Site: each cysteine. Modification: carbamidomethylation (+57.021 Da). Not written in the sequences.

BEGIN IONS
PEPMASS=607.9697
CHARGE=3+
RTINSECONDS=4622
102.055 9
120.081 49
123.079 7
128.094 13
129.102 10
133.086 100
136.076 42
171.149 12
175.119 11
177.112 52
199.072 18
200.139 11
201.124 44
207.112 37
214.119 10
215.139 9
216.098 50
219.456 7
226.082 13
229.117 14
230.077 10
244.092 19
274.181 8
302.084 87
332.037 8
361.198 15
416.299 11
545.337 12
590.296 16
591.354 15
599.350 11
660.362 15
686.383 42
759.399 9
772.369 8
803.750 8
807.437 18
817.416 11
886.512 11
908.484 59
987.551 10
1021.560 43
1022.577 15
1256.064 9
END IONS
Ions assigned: 416.299 -> y3 +IRK, 545.337 -> y4 +E, 660.362 -> y5 +D, 807.437 -> y6 +F, 908.484 -> y7 +T, 1021.560 -> y8 +L, 244.092 -> b2 +NE, 129.102 -> y1-H2O, 200.139 -> y3-NH3++, 226.082 -> b2-H2O, 216.098 -> a2, 102.055 -> Imm-E, 120.081 -> Imm-F
Ranking:
- NEDNNTLLTFDEIRK [0.99]
Molecular formula: C77H124N22O29; Calculated mass: 1820.8905 Da; Mass error: -1.7 ppm; Intensity explained: 32%; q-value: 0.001; Source protein: Uncharacterized protein (BSQ49_05030, A0A3Q8CC04); Residues whose order the peaks leave open: N1-E2, D3-L7, I13-K15

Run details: Enzymatic digestion was performed using trypsin. Measured on Q Exactive HF (HCD).